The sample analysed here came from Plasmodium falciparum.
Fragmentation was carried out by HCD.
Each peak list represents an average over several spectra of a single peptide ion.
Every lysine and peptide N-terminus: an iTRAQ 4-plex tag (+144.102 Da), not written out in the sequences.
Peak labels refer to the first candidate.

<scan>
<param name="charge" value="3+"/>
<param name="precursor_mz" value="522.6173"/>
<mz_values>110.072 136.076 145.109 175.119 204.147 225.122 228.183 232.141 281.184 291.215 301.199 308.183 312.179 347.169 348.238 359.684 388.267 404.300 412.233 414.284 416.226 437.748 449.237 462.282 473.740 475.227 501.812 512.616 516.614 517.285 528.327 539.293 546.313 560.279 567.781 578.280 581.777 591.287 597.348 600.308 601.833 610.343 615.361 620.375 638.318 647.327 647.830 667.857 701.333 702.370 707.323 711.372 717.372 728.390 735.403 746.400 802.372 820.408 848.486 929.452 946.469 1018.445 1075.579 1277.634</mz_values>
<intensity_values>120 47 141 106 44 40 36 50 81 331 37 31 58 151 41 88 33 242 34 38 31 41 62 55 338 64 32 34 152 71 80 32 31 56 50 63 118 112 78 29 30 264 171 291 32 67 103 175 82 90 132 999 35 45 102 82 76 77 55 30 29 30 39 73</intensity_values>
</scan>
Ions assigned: 145.109 -> tag ion; 204.147 -> a1; 232.141 -> b1; 291.215 -> y1; 347.169 -> b2; 359.684 -> b5^2+; 404.300 -> y2; 416.226 -> b6^2+; 473.740 -> b7^2+; 475.227 -> b3; 516.614 -> parent-H2O^3+; 546.313 -> y8^2+; 581.777 -> b9^2+; 601.833 -> y9-NH3^2+; 610.343 -> y9^2+; 620.375 -> y4; 638.318 -> b10^2+; 667.857 -> y10^2+; 701.333 -> b5-NH3; 735.403 -> y5; 848.486 -> y6; 929.452 -> b7-NH3; 946.469 -> b7
Top hit: SDQSRLDSELK (near certain)
Chemical formula: C59[13C]6H112N18[15N]2O24
Calculated mass: 1564.8300 Da
Share of listed intensity explained: 45%
Residues the ladder does not order: S4-R5, S8-E9